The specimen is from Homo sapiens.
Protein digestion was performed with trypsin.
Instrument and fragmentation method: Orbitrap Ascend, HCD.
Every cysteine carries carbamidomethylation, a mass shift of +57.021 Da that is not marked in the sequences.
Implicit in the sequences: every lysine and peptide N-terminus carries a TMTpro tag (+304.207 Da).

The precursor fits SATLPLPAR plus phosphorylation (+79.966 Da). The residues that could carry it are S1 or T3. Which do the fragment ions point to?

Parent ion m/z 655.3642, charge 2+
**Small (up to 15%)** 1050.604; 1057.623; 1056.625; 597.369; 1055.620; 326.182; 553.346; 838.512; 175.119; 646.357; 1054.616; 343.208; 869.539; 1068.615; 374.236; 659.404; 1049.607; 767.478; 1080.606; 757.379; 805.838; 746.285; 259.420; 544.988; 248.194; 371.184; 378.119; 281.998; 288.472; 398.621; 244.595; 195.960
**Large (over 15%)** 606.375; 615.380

Putting the modification on S1 matches y_7 at 767.478 and y_8 at 838.512; putting it on T3 does not. Site assignment: S1 (S(+79.97)ATLPLPAR).

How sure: confident
Marked peaks:
- 175.119: y_1
- 326.182: y_3-NH3
- 343.208: y_3
- 553.346: y_5
- 606.375: precursor-H3PO4++
- 646.357: precursor-H2O++
- 659.404: b_4-H3PO4
- 757.379: b_4
- 767.478: y_7
- 838.512: y_8
- 869.539: b_6-H3PO4